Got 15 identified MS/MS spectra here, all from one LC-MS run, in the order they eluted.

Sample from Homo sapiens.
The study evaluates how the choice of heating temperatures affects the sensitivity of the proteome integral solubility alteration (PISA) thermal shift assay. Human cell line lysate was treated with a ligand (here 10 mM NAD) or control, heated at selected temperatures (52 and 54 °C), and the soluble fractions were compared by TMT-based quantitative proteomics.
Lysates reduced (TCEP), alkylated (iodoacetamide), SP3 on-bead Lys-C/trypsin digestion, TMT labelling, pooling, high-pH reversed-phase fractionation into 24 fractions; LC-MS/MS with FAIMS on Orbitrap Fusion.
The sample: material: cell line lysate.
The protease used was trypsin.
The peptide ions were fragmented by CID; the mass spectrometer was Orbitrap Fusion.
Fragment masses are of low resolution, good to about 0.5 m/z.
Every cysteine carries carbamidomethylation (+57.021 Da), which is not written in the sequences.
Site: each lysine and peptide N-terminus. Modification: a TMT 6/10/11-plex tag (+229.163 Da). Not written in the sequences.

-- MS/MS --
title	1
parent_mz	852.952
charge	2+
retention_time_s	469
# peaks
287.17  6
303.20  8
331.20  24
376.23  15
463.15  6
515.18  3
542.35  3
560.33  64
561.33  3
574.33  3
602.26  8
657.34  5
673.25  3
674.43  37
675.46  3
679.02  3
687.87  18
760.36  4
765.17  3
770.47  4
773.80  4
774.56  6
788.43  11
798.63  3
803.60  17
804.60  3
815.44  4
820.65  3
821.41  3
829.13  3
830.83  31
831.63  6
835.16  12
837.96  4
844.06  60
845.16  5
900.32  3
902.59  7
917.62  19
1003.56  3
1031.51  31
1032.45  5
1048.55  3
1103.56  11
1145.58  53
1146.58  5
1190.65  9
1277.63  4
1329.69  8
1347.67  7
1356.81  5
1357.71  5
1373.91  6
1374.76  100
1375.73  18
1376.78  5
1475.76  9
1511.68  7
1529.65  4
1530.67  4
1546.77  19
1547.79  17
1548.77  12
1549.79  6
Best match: TPSSWNENPSK
Conf.: 0.99
Elemental formula: C69[13C]8H119N17[15N]2O24 | Cleavages seen: 9 of 10 | Protein: Trinucleotide repeat-containing gene 6B protein (TNRC6B, Q9UPQ9) | Precursor neutral mass: 1703.889 Da | Stretches of unproven order: P9-S10
Peak assignments: 376.23 = y1, 560.33 = y3, 674.43 = y4, 803.60 = y5, 917.62 = y6, 1103.56 = y7, 1190.65 = y8, 1277.63 = y9, 1374.76 = y10, 687.87 = y10++, 331.20 = b1, 515.18 = b3, 602.26 = b4, 788.43 = b5, 902.59 = b6, 1031.51 = b7, 1145.58 = b8, 1329.69 = b10, 542.35 = y3-H2O, 657.34 = y4-NH3, 1356.81 = y10-H2O, 1357.71 = y10-NH3, 770.47 = b5-H2O, 303.20 = a1, 574.33 = a4, 1003.56 = a7, 844.06 = prec-H2O++, 561.33 = y3 iso1, 675.46 = y4 iso1, 804.60 = y5 iso1, 1032.45 = b7 iso1, 1146.58 = b8 iso1, 1375.73 = y10 iso1

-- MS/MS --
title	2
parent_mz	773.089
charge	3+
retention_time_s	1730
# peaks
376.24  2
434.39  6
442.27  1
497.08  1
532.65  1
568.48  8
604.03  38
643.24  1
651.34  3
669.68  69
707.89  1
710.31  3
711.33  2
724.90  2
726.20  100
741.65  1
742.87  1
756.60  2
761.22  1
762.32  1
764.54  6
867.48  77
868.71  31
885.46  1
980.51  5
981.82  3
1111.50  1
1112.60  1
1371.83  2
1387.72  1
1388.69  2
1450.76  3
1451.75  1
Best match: APALQPGEAAAMIPPPQSSVR
Conf.: 0.90
Elemental formula: C99[13C]4H170N27[15N]O30S | Cleavages seen: 5 of 20 | Protein: Isoform 4 of Uncharacterized protein C1orf159 (C1orf159, Q96HA4-4) | Precursor neutral mass: 2316.245 Da | Stretches of unproven order: A1-Q5, P6-A10, P14-R21
Peak assignments: 867.48 = y8, 434.39 = y8++, 980.51 = y9, 710.31 = b5, 568.48 = b10++, 604.03 = b11++, 669.68 = b12++, 1450.76 = b13, 726.20 = b13++, 1451.75 = b13 iso1

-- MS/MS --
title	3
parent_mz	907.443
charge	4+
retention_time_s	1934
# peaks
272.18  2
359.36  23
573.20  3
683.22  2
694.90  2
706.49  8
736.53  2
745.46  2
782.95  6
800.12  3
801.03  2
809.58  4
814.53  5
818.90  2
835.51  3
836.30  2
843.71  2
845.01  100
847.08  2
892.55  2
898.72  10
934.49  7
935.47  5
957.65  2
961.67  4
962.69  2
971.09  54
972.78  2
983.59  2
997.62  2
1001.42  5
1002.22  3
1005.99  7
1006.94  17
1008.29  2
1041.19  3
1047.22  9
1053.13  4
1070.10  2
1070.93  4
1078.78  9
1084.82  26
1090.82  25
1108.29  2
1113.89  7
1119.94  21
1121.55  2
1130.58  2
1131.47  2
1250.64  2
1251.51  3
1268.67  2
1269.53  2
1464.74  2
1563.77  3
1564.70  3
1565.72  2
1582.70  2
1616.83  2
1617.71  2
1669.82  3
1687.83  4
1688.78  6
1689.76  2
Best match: EPSYPMPVQETQAPESPGENSEQALQTLSPR
Conf.: 0.90
Elemental formula: C152[13C]4H245N40[15N]O56S | Cleavages seen: 7 of 30 | Protein: Mitochondrial antiviral-signaling protein (MAVS, Q7Z434) | Precursor neutral mass: 3625.743 Da | Stretches of unproven order: E1-Y4, P5-M6, P7-Q12, P14-E15, S16-A24, L25-S29, P30-R31
Peak assignments: 272.18 = y2, 814.53 = y7, 1005.99 = y19++, 706.49 = b4, 934.49 = b6, 1616.83 = b12, 1687.83 = b13, 957.65 = b15++, 961.67 = y18-H2O++, 359.36 = y3 or b1, 935.47 = b6 iso1, 1617.71 = b12 iso1

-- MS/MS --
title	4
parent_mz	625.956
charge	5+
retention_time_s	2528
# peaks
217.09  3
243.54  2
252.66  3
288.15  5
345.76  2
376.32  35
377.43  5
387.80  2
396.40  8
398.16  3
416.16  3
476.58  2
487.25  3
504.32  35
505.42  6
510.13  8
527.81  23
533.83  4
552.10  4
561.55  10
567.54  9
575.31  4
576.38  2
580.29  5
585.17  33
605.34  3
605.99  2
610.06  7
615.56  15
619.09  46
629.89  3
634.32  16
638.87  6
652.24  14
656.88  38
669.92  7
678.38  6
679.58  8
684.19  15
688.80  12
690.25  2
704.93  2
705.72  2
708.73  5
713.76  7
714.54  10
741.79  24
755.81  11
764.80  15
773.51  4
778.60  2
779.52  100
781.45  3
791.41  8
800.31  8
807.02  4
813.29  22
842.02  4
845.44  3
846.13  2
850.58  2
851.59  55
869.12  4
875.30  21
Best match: RQFPNASLIGLTATATNHVLTDAQK
Conf.: 0.99
Elemental formula: C132[13C]8H231N37[15N]2O41 | Cleavages seen: 7 of 24 | Protein: ATP-dependent DNA helicase Q1 (RECQL, P46063) | Precursor neutral mass: 3124.744 Da | Stretches of unproven order: R1-L11, T12-A13, T14-V19, T21-D22
Peak assignments: 376.32 = y1, 504.32 = y2, 575.31 = y3, 791.41 = y5, 396.40 = y5++, 510.13 = y12+++, 567.54 = y14+++, 741.79 = b19+++, 779.52 = b20+++, 851.59 = b22+++, 764.80 = y12++ or b12++, 377.43 = y1 iso1, 505.42 = y2 iso1, 576.38 = y3 iso1

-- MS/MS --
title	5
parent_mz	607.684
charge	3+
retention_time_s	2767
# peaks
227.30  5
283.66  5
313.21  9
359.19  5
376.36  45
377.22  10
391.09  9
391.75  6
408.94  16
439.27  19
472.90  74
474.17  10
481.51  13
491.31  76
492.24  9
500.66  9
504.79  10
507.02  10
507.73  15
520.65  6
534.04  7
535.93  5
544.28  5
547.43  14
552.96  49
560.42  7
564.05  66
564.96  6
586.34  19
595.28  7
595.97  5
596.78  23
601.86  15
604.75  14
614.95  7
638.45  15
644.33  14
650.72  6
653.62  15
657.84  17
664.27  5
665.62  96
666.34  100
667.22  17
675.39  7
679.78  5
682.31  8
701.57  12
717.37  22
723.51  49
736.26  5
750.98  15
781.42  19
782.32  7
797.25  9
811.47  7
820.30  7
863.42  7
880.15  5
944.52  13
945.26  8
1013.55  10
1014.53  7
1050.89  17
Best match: QPLNVYCLLDK
Conf.: 0.99
Elemental formula: C77[13C]8H139N17[15N]2O22S | Cleavages seen: 6 of 10 | Precursor neutral mass: 1820.030 Da | Stretches of unproven order: Q1-N4
Peak assignments: 376.36 = y1, 491.31 = y2, 717.37 = y4, 439.27 = y5++, 520.65 = y6++, 682.31 = b4, 781.42 = b5, 944.52 = b6, 472.90 = b6++, 552.96 = b7++, 666.34 = b9++, 723.51 = b10++, 586.34 = y3-H2O, 601.86 = prec-H2O+++, 377.22 = y1 iso1, 492.24 = y2 iso1, 782.32 = b5 iso1

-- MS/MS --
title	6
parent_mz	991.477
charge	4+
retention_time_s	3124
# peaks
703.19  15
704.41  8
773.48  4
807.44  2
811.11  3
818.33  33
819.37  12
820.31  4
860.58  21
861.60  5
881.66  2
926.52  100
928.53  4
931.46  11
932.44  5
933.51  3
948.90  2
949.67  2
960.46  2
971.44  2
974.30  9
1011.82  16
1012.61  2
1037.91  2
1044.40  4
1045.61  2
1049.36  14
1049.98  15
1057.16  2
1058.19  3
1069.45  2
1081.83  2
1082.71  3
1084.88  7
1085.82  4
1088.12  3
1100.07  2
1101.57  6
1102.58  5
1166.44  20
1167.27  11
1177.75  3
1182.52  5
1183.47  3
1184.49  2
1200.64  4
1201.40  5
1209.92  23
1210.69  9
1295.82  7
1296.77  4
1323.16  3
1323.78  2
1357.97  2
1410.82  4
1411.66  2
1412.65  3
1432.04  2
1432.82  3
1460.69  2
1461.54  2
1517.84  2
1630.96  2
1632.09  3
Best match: DAAAICQPSAGVHIVMPGYYSPESMGLLDPATSDGR
Conf.: 0.90
Elemental formula: C168[13C]4H269N44[15N]O56S3 | Cleavages seen: 11 of 35 | Protein: Glycerol-3-phosphate dehydrogenase, mitochondrial (GPD2, P43304) | Precursor neutral mass: 3961.879 Da | Stretches of unproven order: D1-S9, A10-V15, G18-Y20, P22-M25, P30-R36
Peak assignments: 703.19 = y7, 818.33 = y8, 931.46 = y9, 1044.40 = y10, 1101.57 = y11, 773.48 = y15++, 1057.16 = y20++, 1410.82 = y27++, 860.58 = b15++, 974.30 = b17++, 1166.44 = b20++, 1209.92 = b21++, 819.37 = y8 iso1, 932.44 = y9 iso1, 1102.58 = y11 iso1

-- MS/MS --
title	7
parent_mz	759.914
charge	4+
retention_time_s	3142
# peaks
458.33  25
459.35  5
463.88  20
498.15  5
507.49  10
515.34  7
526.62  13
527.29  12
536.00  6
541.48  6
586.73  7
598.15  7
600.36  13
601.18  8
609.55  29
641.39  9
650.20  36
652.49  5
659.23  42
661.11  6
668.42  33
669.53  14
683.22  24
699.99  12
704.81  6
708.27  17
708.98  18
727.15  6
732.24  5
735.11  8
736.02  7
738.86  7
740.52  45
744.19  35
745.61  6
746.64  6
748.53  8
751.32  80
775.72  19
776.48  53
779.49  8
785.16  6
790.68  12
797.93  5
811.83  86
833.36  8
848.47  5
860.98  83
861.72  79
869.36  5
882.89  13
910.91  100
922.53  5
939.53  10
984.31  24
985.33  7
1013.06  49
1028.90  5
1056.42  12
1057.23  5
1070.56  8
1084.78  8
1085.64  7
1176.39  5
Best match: EVPISNGSGFVVAADGLIVTNAHVVADR
Conf.: 0.99
Elemental formula: C131[13C]4H219N36[15N]O42 | Cleavages seen: 12 of 27 | Protein: Serine protease HTRA2, mitochondrial (HTRA2, O43464) | Precursor neutral mass: 3035.627 Da | Stretches of unproven order: E1-V2, P3-I4, S5-N6, G16-R28
Peak assignments: 683.22 = y13++, 740.52 = y14++, 775.72 = y15++, 811.83 = y16++, 860.98 = y17++, 910.91 = y18++, 984.31 = y19++, 1056.42 = y21++, 1084.78 = y22++, 790.68 = y24+++, 458.33 = b2, 668.42 = b4, 869.36 = b6, 463.88 = b7++, 507.49 = b8++, 1070.56 = b9, 609.55 = b10++, 779.49 = b14++, 527.29 = a3, 459.35 = b2 iso1, 669.53 = b4 iso1

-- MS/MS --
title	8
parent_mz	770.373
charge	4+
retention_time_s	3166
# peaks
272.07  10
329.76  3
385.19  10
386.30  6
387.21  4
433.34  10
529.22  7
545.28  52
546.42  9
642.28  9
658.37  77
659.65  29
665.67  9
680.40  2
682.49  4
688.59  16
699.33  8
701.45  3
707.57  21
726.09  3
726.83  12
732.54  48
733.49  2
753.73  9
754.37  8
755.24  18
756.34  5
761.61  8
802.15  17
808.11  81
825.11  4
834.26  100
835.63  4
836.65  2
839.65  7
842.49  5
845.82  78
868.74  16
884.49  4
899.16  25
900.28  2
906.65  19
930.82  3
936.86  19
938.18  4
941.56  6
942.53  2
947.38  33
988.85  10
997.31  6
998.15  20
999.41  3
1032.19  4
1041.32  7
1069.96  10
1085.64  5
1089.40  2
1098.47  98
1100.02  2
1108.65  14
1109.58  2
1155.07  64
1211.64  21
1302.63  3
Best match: ACGNMFGLMHGTCPETSGGLLICLPR
Conf.: 0.99
Elemental formula: C127[13C]4H213N36[15N]O38S5 | Cleavages seen: 11 of 25 | Protein: Selenide, water dikinase 1 (SEPHS1, P49903) | Precursor neutral mass: 3077.463 Da | Stretches of unproven order: A1-M9, H10-T12, P14-E15, S17-G18, P25-R26
Peak assignments: 272.07 = y2, 385.19 = y3, 545.28 = y4, 658.37 = y5, 329.76 = y5++, 884.49 = y7, 941.56 = y8, 1085.64 = y10, 1211.64 = b9, 753.73 = b12++, 834.26 = b13++, 947.38 = b15++, 433.34 = a2, 988.85 = b16-H2O++ or b16-NH3++, 546.42 = y4 iso1, 942.53 = y8 iso1

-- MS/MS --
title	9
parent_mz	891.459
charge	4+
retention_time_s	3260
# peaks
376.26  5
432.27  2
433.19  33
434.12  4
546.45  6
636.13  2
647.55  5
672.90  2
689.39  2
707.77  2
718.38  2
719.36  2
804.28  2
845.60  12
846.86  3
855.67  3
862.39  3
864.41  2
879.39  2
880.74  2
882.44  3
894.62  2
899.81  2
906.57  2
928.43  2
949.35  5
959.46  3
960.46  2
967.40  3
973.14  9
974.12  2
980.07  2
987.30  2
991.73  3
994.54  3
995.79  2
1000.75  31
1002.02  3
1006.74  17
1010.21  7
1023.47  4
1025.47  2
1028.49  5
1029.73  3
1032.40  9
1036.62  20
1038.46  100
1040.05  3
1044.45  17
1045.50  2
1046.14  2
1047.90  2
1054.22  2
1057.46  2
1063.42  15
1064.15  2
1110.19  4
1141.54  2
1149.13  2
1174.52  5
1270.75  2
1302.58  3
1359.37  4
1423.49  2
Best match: ENESPEILEGSQFVETAEEQQLQATLGK
Conf.: 0.90
Elemental formula: C148[13C]8H250N36[15N]2O56 | Cleavages seen: 14 of 27 | Protein: Glutamate-rich protein 5 (ERICH5, Q6P6B1) | Precursor neutral mass: 3561.807 Da | Stretches of unproven order: E1-S4, P5-I7, E9-F13, V14-T16, A17-E18
Peak assignments: 376.26 = y1, 433.19 = y2, 546.45 = y3, 647.55 = y4, 718.38 = y5, 672.90 = y10++, 689.39 = b4, 1028.49 = b7, 1141.54 = b8, 845.60 = b13++, 1010.21 = b16++, 1174.52 = b19++, 1302.58 = b21++, 1359.37 = b22++, 1036.62 = b17-H2O++, 434.12 = y2 iso1

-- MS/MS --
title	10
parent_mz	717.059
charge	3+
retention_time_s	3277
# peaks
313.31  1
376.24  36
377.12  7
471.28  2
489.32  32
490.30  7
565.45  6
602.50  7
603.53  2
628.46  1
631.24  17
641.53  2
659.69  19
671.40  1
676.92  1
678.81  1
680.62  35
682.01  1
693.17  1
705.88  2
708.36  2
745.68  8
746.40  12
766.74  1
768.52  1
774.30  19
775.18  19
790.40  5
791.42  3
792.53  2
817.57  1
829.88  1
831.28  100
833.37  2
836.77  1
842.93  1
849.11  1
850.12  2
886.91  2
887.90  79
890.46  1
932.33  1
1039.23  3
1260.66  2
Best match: ESGPLESEAMVMGILK
Conf.: 0.99
Elemental formula: C88[13C]8H163N19[15N]2O29S2 | Cleavages seen: 8 of 15 | Protein: DIS3-like exonuclease 2 (DIS3L2, Q8IYB7) | Precursor neutral mass: 2148.155 Da | Stretches of unproven order: E1-P4, L5-A9
Peak assignments: 376.24 = y1, 489.32 = y2, 602.50 = y3, 659.69 = y4, 790.40 = y5, 775.18 = y12++, 565.45 = b9++, 631.24 = b10++, 680.62 = b11++, 745.68 = b12++, 774.30 = b13++, 831.28 = b14++, 887.90 = b15++, 377.12 = y1 iso1, 490.30 = y2 iso1, 603.53 = y3 iso1, 791.42 = y5 iso1

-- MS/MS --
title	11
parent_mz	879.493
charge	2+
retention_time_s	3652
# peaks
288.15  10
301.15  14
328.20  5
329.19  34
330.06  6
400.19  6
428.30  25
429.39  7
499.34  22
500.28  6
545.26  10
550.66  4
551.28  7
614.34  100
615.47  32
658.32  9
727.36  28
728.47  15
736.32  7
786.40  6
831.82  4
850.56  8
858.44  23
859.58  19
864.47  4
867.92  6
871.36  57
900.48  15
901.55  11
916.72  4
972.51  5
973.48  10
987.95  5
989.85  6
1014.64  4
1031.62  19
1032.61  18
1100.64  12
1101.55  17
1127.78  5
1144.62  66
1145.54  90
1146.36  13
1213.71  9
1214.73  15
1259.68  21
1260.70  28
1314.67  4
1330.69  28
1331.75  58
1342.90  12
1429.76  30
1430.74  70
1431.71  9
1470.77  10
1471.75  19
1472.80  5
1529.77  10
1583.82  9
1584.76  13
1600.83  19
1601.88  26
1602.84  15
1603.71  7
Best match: VVADLMNQIQELR
Conf.: 0.99
Elemental formula: C73[13C]4H133N20[15N]O23S | Cleavages seen: 11 of 12 | Protein: Kinesin-like protein KIF15 (KIF15, Q9NS87) | Precursor neutral mass: 1756.971 Da | Stretches of unproven order: Q10-E11
Peak assignments: 288.15 = y2, 545.26 = y4, 658.32 = y5, 786.40 = y6, 900.48 = y7, 1031.62 = y8, 1144.62 = y9, 1259.68 = y10, 1330.69 = y11, 1429.76 = y12, 329.19 = b1, 428.30 = b2, 499.34 = b3, 614.34 = b4, 727.36 = b5, 858.44 = b6, 972.51 = b7, 1100.64 = b8, 1213.71 = b9, 1470.77 = b11, 1583.82 = b12, 1014.64 = y8-NH3, 301.15 = a1, 871.36 = prec-NH3++, 429.39 = b2 iso1, 500.28 = b3 iso1, 615.47 = b4 iso1, 728.47 = b5 iso1, 901.55 = y7 iso1

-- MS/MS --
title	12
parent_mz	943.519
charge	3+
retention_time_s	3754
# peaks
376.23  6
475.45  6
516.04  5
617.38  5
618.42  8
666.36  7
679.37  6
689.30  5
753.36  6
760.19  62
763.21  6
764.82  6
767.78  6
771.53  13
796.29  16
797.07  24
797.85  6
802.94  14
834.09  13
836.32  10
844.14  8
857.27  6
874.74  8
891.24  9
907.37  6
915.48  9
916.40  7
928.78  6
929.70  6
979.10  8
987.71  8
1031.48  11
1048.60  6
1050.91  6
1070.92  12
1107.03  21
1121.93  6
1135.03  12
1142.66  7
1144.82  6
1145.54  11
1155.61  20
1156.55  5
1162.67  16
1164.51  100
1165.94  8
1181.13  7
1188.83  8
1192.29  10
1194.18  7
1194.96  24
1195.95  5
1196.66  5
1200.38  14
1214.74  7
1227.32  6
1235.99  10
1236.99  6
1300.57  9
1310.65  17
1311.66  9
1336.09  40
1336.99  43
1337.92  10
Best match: EAMGAFIVFDVTRPATFEAVAK
Conf.: 0.99
Elemental formula: C125[13C]8H208N28[15N]2O35S | Cleavages seen: 11 of 21 | Protein: Ras-related protein Rab-38 (RAB38, P57729) | Precursor neutral mass: 2827.535 Da | Stretches of unproven order: I7-V8, F9-D10, V11-R13, P14-E18, A19-A21
Peak assignments: 376.23 = y1, 617.38 = y4, 1162.67 = y9, 760.19 = y12++, 891.24 = y14++, 1070.92 = y17++, 1135.03 = y19++, 1200.38 = y20++, 1235.99 = y21++, 618.42 = b4, 689.30 = b5, 836.32 = b6, 1310.65 = b10, 834.09 = b13++, 1107.03 = b18++, 1145.54 = y9-NH3, 1311.66 = b10 iso1

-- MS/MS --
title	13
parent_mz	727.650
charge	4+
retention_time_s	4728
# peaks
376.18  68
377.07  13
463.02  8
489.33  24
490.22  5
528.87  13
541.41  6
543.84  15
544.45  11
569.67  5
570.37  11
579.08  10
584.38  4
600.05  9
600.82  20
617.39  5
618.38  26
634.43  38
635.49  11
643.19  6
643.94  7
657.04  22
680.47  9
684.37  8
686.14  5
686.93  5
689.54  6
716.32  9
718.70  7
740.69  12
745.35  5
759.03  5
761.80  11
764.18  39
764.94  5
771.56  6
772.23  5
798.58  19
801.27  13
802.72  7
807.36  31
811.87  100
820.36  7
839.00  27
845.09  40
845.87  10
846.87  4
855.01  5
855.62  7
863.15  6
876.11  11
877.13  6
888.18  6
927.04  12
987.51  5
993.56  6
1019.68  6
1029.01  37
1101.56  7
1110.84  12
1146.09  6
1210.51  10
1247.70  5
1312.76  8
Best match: EPGLFDVVIINDSLDQAYAELK
Conf.: 0.90
Elemental formula: C127[13C]8H213N27[15N]2O41 | Cleavages seen: 9 of 21 | Protein: Guanylate kinase (GUK1, Q16774) | Precursor neutral mass: 2906.571 Da | Stretches of unproven order: E1-V7, V8-I9, N11-D12, S13-A17
Peak assignments: 376.18 = y1, 489.33 = y2, 618.38 = y3, 689.54 = y4, 798.58 = y12++, 855.01 = y13++, 987.51 = b7, 1312.76 = b10, 657.04 = b10++, 771.56 = b12++, 1029.01 = b17++, 1210.51 = b20++, 1019.68 = b17-H2O++, 377.07 = y1 iso1, 490.22 = y2 iso1

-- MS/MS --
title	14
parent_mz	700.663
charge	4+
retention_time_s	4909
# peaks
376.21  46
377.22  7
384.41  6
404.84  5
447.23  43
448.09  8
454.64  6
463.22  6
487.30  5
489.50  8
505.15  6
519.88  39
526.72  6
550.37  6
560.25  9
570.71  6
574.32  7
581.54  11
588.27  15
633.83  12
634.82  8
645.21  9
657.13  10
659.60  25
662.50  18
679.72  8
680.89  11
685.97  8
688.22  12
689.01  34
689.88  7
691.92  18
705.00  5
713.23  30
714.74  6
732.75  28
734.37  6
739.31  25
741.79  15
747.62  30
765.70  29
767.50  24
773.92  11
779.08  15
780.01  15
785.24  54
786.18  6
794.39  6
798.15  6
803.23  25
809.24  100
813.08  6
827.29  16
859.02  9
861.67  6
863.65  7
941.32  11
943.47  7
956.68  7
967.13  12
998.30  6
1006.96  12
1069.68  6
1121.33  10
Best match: IPLDASVLDIGTGNGVFLVELAK
Conf.: 0.90
Elemental formula: C123[13C]8H217N27[15N]2O37 | Cleavages seen: 11 of 22 | Protein: EEF1A lysine methyltransferase 2 (EEF1AKMT2, Q5JPI9) | Precursor neutral mass: 2798.623 Da | Stretches of unproven order: I1-A5, S6-L8, D9-I10, N14-G15, V16-L18, V19-E20
Peak assignments: 376.21 = y1, 447.23 = y2, 560.25 = y3, 574.32 = y8++, 688.22 = y11++, 767.50 = y13++, 739.31 = b5, 519.88 = b8++, 662.50 = b11++, 713.23 = b12++, 741.79 = b13++, 827.29 = b15++, 1006.96 = b18++, 377.22 = y1 iso1, 448.09 = y2 iso1

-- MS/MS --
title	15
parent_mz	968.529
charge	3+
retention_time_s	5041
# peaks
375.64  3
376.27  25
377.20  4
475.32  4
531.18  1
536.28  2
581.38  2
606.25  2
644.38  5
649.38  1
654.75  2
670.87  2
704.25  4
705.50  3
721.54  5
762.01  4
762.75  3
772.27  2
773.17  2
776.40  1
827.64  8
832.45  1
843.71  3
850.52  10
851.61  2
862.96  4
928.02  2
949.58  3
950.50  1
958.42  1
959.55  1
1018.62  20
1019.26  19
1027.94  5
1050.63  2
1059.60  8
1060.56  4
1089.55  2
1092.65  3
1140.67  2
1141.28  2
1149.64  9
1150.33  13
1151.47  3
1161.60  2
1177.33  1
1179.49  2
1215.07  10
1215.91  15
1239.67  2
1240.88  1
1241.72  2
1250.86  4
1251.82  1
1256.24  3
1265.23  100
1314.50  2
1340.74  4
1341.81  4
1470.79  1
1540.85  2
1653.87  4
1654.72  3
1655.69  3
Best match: AETIQADTPALSLIAETVEDMVK
Conf.: 0.99
Elemental formula: C121[13C]8H217N27[15N]2O43S | Cleavages seen: 13 of 22 | Protein: Mediator of RNA polymerase II transcription subunit 1 (MED1, Q15648) | Precursor neutral mass: 2902.565 Da | Stretches of unproven order: A1-I4, Q5-T8, P9-L11, S12-L13
Peak assignments: 376.27 = y1, 475.32 = y2, 721.54 = y4, 850.52 = y5, 949.58 = y6, 1050.63 = y7, 644.38 = b4, 1059.60 = b8, 1340.74 = b11, 1540.85 = b13, 1653.87 = b14, 827.64 = b14++, 862.96 = b15++, 1149.64 = b20++, 1215.07 = b21++, 705.50 = b12-H2O++, 762.01 = b13-H2O++, 1018.62 = b18-H2O++, 377.20 = y1 iso1, 851.61 = y5 iso1, 950.50 = y6 iso1, 1060.56 = b8 iso1, 1341.81 = b11 iso1, 1654.72 = b14 iso1